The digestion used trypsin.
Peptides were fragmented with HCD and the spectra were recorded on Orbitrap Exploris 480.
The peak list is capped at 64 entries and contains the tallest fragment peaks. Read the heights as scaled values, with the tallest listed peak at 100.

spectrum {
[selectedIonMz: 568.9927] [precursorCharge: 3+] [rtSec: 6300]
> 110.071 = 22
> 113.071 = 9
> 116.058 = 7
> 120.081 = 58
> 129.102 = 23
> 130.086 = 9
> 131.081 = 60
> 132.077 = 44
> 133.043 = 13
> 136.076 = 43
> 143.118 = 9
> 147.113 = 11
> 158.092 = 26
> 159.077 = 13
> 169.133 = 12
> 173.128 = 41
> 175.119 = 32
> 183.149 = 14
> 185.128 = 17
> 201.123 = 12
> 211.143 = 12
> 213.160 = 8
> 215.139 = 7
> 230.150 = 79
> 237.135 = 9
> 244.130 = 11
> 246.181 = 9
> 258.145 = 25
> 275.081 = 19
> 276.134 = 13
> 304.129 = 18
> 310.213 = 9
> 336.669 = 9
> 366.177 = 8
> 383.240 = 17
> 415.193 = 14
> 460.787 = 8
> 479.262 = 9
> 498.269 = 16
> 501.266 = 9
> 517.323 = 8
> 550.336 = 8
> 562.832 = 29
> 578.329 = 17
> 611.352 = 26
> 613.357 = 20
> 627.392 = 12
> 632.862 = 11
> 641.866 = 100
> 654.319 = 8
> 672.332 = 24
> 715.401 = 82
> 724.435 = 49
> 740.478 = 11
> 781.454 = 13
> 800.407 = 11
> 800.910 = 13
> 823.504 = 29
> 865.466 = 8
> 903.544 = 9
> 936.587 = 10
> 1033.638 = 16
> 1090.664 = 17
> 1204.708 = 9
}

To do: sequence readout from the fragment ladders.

With a charge of 3+, the precursor at m/z 568.9927 amounts to 1703.956 Da as a neutral molecule.

The y series is read from the C-terminus and starts from water plus a proton (19.018):
y1 147.113: +128.095 = K
y2 246.181: +99.068 = V
y3 383.240: +137.059 = H
y4 498.269: +115.029 = D
y5 611.352: +113.083 = L/I
y6 724.435: +113.083 = L/I
y7 823.504: +99.069 = V
y8 936.587: +113.083 = L/I
y9 1033.638: +97.051 = P
y10 1090.664: +57.026 = G
y11 1204.708: +114.044 = N
MH+ - last y ion: 500.26 = a gap, not read here

From a start of one proton (1.007), the b ions read from the N-terminal end:
b1 159.077: +158.070 = T with the terminal +57.02
b2 258.145: +99.068 = V
b 501.266: +243.121 = maybe D + K, or R + S; order not shown
b 672.332: +171.066 = maybe G + N; order not shown

Putting the steps together: [Carbamidomethyl]-TV<243.121>NGPLVLLDHVK. This is not a full sequence. L stands for leucine or isoleucine, which have the same mass.

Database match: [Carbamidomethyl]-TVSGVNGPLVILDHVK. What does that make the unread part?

SGV weighs 243.122, for the gap of 243.121.
Calculated mass 1703.957 Da; observed 1703.956 Da.

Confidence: 85%
Peak annotations: a2 230.150, a1 131.081, y6 724.435, y7 823.504, y5 611.352, b2 258.145, b7 672.332, y1-H2O 129.102, imm H 110.071, y3 383.240, y10 1090.664, y4 498.269, y9 1033.638, int PL-CO 183.149, b1 159.077, int PL 211.143, int VSG 244.130, y1 147.113, y8 936.587, int PLV 310.213, int HV 237.135, int ILDH 479.262, y11 1204.708, y2 246.181, y1-NH3 130.086, b5 501.266, y9^2 517.323, int LDH 366.177, b7-H2O 654.319, int LV 213.160